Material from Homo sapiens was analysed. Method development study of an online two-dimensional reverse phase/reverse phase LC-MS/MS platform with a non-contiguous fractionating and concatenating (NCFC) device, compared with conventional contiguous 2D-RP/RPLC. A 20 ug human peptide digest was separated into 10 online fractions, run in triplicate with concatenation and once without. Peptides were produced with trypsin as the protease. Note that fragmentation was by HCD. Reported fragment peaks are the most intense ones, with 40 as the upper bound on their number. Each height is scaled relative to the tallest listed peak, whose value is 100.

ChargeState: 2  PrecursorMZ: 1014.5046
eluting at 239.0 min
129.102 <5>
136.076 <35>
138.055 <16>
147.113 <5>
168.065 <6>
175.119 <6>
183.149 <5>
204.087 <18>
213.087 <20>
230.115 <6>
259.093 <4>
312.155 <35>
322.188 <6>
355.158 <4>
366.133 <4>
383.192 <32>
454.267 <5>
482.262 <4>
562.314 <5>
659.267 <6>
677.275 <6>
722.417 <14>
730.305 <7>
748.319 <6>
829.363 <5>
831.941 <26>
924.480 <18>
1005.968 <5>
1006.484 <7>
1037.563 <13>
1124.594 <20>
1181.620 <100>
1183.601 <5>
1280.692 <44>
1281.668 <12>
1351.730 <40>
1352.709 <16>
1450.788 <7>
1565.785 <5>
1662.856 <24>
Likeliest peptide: N[Deamidated]SYPDVAVGSLSDSVTIFR, probability 99%
Elemental formula: C89H138N22O32
Error: +4.9 ppm
Matched intensity: 79%
Source protein: Integrin alpha-6 (ITGA6, P23229)
Protein positions: 484-502
Organism: Homo sapiens
Measured neutral mass: 2026.995 Da
Marked peaks:
129.102 <5> = unassigned
136.076 <35> = imm(Y)
138.055 <16> = unassigned
147.113 <5> = unassigned
168.065 <6> = unassigned
175.119 <6> = y1
183.149 <5> = unassigned
204.087 <18> = unassigned
213.087 <20> = internal-PD
230.115 <6> = unassigned
259.093 <4> = unassigned
312.155 <35> = internal-PDV
322.188 <6> = y2
355.158 <4> = unassigned
366.133 <4> = b3
383.192 <32> = internal-PDVA
454.267 <5> = unassigned
482.262 <4> = internal-PDVAV
562.314 <5> = unassigned
659.267 <6> = b6-H2O
677.275 <6> = b6
722.417 <14> = y6
730.305 <7> = b7-H2O
748.319 <6> = b7
829.363 <5> = b8-H2O
831.941 <26> = y16(2+)
924.480 <18> = y8
1005.968 <5> = unassigned
1006.484 <7> = unassigned
1037.563 <13> = y9
1124.594 <20> = y10
1181.620 <100> = y11
1183.601 <5> = unassigned
1280.692 <44> = y12
1281.668 <12> = unassigned
1351.730 <40> = y13
1352.709 <16> = unassigned
1450.788 <7> = y14
1565.785 <5> = unassigned
1662.856 <24> = y16